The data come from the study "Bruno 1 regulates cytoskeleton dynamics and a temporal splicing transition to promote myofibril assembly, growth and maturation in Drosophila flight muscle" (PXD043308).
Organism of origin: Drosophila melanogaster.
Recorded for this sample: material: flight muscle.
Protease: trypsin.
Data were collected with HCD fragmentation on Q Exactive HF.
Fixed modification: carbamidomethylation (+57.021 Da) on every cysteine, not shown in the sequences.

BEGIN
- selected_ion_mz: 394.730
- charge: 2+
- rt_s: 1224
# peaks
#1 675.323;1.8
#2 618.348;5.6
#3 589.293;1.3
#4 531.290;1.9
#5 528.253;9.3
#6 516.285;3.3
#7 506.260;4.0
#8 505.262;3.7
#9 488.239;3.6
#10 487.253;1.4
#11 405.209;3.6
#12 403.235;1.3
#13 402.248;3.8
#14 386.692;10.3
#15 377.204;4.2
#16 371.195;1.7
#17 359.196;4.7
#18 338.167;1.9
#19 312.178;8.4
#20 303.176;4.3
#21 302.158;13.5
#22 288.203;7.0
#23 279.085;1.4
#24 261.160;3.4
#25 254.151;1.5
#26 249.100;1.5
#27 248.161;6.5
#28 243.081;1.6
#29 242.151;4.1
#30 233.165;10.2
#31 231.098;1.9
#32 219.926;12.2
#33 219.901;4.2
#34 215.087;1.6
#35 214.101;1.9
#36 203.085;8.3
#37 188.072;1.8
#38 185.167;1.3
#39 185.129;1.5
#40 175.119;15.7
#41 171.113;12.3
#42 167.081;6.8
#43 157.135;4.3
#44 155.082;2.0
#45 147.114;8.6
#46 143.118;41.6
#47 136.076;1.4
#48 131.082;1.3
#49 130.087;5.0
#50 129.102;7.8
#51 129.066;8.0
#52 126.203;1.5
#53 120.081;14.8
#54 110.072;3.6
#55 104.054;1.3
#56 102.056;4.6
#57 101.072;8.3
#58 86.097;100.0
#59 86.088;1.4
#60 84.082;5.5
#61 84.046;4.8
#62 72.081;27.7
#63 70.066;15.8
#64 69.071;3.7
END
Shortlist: {"AVIQETK": "high, 90%", "GIIQTEK": "very low, 10%"}
Different peptides fit this precursor.
Modified residues: none | Elemental formula: C34H61N9O12 | Share of listed intensity explained: 56% | Cleavages seen: 5 of 6 | Precursor neutral mass: 787.445 Da
Peak labels for the first candidate: immonium V = 72.081, immonium E-18 = 84.046, immonium K-17 = 84.082, immonium L/I = 86.097, immonium Q = 101.072, immonium E = 102.056, y1-18 = 129.102, y1-17 = 130.087, a2 = 143.118, y1 = 147.114, b2 = 171.113, int ET = 231.098, int IQ = 242.151, y2 = 248.161, y3-18 = 359.196, int IQE = 371.195, y3 = 377.204, y4-18 = 487.253, y4-17 = 488.239, y4 = 505.262, y5 = 618.348